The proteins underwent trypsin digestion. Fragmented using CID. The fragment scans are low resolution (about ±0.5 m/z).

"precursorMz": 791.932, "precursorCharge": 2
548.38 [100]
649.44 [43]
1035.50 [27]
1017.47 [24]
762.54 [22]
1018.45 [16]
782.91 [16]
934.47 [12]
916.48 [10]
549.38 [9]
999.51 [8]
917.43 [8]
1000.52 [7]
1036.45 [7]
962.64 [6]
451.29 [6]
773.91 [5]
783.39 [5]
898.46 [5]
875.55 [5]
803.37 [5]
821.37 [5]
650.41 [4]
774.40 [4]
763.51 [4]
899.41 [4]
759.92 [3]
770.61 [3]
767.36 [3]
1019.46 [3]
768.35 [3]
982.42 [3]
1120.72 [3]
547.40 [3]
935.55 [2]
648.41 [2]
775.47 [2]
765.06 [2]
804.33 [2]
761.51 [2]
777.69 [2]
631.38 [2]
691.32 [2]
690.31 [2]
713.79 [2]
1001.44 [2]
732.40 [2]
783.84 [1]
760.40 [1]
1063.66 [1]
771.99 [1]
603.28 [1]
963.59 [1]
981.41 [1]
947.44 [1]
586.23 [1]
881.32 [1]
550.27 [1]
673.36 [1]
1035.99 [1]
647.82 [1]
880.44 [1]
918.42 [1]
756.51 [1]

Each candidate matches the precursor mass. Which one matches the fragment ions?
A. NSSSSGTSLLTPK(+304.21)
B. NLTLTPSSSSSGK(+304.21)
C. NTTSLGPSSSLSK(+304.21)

NSSSSGTSLLTPK(+304.21), listed as A.

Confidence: 0.99
Explained peaks: 451.29 -> y1, 548.38 -> y2, 549.38 -> y2 iso1, 649.44 -> y3, 650.41 -> y3 iso1, 762.54 -> y4, 763.51 -> y4 iso1, 782.91 -> p-H2O^2, 803.37 -> b9-H2O, 821.37 -> b9, 875.55 -> y5, 916.48 -> b10-H2O, 934.47 -> b10, 935.55 -> b10 iso1, 962.64 -> y6, 963.59 -> y6 iso1, 1017.47 -> b11-H2O, 1035.50 -> b11, 1120.72 -> y8